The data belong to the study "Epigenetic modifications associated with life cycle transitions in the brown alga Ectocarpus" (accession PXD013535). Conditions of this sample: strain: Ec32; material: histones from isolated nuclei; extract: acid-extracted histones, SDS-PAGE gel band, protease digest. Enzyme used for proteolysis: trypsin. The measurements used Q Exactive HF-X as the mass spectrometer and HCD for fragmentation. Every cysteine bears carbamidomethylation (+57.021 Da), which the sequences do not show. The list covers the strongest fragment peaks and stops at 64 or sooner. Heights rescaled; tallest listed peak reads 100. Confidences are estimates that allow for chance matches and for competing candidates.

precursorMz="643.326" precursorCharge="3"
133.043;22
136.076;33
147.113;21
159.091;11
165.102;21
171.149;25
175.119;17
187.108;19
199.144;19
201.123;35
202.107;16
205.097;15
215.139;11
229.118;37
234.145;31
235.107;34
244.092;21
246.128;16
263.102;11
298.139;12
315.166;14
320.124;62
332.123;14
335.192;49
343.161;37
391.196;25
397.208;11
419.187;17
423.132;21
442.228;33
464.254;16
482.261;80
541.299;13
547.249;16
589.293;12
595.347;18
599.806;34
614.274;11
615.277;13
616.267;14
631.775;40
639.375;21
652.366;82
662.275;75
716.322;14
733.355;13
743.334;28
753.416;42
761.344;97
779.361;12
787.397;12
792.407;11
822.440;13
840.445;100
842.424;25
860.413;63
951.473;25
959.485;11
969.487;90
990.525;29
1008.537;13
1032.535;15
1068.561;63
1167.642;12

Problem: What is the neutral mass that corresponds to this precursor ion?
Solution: (m/z − 1.00728) × 3 = 1926.956 Da.

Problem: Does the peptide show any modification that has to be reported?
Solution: No.

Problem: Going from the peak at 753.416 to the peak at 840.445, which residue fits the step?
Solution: The two peaks differ by 87.029; this matches serine (S), residue mass 87.032.

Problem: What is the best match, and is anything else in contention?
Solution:
- FGDVGADVVVESTGIFTSK | 0.99

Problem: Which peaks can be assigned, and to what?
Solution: 147.113 = y1; 234.145 = y2; 335.192 = y3; 482.261 = y4; 595.347 = y5; 652.366 = y6; 753.416 = y7; 840.445 = y8; 969.487 = y9; 1068.561 = y10; 205.097 = b2; 320.124 = b3; 419.187 = b4; 547.249 = b6; 662.275 = b7; 761.344 = b8; 860.413 = b9; 959.485 = b10; 464.254 = y4-H2O; 822.440 = y8-H2O; 951.473 = y9-H2O; 743.334 = b8-H2O; 391.196 = a4; 733.355 = a8; 171.149 = internal VV-CO; 199.144 = internal VV; 201.123 = internal VE-CO; 229.118 = internal VE; 244.092 = internal GAD; 343.161 = internal DVGA

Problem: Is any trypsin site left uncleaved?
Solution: None present.

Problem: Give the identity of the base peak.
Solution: For m/z 840.445, the assignment is y8: the last 8 residues (STGIFTSK), charge 1+.